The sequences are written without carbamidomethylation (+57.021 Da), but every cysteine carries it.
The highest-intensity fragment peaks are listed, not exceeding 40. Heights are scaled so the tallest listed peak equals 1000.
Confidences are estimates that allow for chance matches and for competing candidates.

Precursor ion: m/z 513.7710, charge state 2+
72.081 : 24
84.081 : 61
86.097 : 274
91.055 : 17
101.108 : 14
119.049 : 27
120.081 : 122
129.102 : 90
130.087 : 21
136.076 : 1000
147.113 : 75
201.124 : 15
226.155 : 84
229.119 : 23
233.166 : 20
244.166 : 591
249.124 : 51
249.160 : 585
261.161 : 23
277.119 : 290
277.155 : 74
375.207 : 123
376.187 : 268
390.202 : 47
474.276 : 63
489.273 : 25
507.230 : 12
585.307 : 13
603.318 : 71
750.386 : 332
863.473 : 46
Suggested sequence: YLFEVMPK
ID confidence: confident
Other possibilities: none in contention
Modified residues: none
Calculated monoisotopic mass: 1025.5256 Da
Precursor error: +1.8 ppm
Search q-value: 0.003
Measured neutral mass: 1025.527 Da
Residues the ladder does not order: none
Annotated peaks: imm(Y) at 136.08, y2+ at 244.17, a2+ at 249.16, y6+ at 750.39, internal-FE at 277.12, imm(L/I) at 86.10, internal-FEV at 376.19, y3+ at 375.21, imm(F) at 120.08, y1-H2O+ at 129.10, y2-H2O+ at 226.16, y1+ at 147.11, b2+ at 277.16, y5+ at 603.32, y4+ at 474.28, imm(K-NH3) at 84.08, internal-FE-CO at 249.12, internal-LFE at 390.20, y7+ at 863.47, internal-LFEV at 489.27, imm(V) at 72.08, internal-EV at 229.12, internal-LF at 261.16, y1-NH3+ at 130.09, internal-LF-CO at 233.17, internal-EV-CO at 201.12, imm(K) at 101.11, y5-H2O+ at 585.31, internal-FEVM at 507.23

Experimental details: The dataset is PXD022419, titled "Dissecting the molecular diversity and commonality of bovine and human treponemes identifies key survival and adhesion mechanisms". Experimental condition: organism: Treponema phagedenis; material: cell pellet. Digestion of the proteins employed trypsin. Acquisition was done on Q Exactive.